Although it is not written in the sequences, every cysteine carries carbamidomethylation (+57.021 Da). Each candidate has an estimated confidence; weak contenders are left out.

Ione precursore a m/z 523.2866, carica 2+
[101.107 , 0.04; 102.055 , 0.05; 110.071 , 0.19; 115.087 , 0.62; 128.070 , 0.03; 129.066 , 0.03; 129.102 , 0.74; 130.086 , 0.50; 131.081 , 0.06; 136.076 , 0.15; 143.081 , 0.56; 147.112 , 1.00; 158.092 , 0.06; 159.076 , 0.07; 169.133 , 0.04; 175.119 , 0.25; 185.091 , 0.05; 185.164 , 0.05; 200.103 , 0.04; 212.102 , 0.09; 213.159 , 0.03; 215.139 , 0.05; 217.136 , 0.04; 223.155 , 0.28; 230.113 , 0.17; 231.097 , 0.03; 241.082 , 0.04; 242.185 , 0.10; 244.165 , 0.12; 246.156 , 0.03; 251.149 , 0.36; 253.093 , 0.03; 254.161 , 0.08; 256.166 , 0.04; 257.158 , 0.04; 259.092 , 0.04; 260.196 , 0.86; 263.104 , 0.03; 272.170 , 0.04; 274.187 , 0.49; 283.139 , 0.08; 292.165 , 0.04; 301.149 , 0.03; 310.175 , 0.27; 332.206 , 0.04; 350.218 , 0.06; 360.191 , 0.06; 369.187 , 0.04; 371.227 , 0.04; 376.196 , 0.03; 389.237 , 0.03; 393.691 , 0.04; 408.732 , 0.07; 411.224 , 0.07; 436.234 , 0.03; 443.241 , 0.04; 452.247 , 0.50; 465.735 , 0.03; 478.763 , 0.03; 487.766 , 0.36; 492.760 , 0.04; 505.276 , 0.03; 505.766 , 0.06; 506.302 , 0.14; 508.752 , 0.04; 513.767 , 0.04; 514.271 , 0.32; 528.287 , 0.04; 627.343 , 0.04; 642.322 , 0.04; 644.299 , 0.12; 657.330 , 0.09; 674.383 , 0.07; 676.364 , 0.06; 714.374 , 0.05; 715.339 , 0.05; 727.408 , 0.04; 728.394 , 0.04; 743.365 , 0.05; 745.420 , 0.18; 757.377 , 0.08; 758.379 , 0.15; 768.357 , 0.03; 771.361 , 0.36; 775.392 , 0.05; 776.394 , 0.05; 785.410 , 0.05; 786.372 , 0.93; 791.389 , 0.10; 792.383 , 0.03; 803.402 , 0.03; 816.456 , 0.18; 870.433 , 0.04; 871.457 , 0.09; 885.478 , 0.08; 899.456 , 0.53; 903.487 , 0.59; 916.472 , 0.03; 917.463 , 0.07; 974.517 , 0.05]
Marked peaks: y1 +K (147.112), y2 +L (260.196), y3 +E (389.237), y5 +RE (674.383), y6 +A (745.420), y7 +A (816.456), y7 2+ (408.732), y8 +S (903.487), y8 2+ (452.247), y9 +A (974.517), y9 2+ (487.766), b2 +AA (143.081), b3 +S (230.113), b4 +A (301.149), b6 +AR (528.287), b7 +E (657.330), b8 +E (786.372), b8 2+ (393.691), b9 +L (899.456), y1-H2O (129.102), y1-NH3 (130.086), y2-H2O (242.185), y3-H2O (371.227), y6-H2O (727.408), y6-NH3 (728.394), y8-H2O (885.478), y8-H2O 2+ (443.241), y9-H2O 2+ (478.763), b3-H2O (212.102), b4-H2O (283.139), b8-H2O (768.357), a2 (115.087), a8 (758.379), a9 (871.457), internal AS-CO (131.081), internal AS (159.076), internal EE-CO (231.097), internal EE-H2O (241.082), internal EE (259.092), imm. K (101.107), imm. E (102.055)
Hits: {"AASAAREELK": "99%"}
Molecular formula: C43H76N14O16; Precursor mass error: +2.2 ppm; Bonds covered: 9 of 9; Precursor neutral mass: 1044.559 Da

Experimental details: Taxonomy: Homo sapiens. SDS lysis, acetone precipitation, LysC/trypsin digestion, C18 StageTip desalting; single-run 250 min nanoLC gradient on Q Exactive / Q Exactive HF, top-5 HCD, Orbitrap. Sample conditions: material: primary fallopian tube epithelial cells. Proteins were subjected to digestion with trypsin. How were the ions fragmented? By HCD.